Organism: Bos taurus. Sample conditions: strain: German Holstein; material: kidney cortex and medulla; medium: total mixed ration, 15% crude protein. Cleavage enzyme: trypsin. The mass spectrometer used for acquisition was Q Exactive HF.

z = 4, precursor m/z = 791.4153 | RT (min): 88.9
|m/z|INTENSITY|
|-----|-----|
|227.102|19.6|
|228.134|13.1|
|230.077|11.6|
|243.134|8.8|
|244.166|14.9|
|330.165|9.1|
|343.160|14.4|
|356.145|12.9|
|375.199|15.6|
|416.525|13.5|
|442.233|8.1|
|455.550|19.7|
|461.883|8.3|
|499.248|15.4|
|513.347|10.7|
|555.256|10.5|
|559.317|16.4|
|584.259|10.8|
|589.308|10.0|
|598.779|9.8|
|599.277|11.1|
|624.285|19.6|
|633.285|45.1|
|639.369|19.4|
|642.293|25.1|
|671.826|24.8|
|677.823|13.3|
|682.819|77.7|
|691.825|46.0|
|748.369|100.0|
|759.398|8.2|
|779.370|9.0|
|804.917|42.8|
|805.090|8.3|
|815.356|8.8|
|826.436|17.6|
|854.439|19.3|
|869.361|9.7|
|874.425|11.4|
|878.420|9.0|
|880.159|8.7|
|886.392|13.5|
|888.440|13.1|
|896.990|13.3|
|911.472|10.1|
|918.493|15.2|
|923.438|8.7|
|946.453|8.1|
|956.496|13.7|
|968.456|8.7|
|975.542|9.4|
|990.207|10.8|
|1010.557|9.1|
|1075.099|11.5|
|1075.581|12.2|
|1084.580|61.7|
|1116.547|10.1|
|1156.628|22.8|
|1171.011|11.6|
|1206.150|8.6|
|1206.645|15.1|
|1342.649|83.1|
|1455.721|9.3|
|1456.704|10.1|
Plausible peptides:
1. HYASHTGGAVGASSVLLVLPEELDAEALNNK | fairly confident
Modifications: none | Formula: C138H220N38O47 | Monoisotopic mass: 3161.5993 Da | Explained intensity: 56% | Backbone bonds with an ion: 13 of 30 | Source protein: Serine beta-lactamase-like protein LACTB, mitochondrial (LACTB, P83095) | Residues: 488-518 | Observed mass: 3161.632 Da | Stretches of unproven order: H1-A12, P20-E21, E22-L23, A25-E26, A27-L28, N29-K31
Peak labels:
b16(2+): 748.369
y12: 1342.649
b15-H2O(2+): 682.819
b15(2+): 691.825
b14-H2O(2+): 633.285
b17(2+): 804.917
b14(2+): 642.293
y12(2+): 671.826
int PE: 227.102
b18(2+): 854.439
y5: 559.317
y3: 375.199
b16(3+): 499.248
int LN: 228.134
int PEE: 356.145
y8: 874.425
b13(2+) isotope: 599.277
int PEELD: 584.259
b12(2+): 555.256
y10: 1116.547
b13(2+): 598.779
y18-NH3(2+): 975.542
y13: 1455.721
int EL: 243.134
y7: 759.398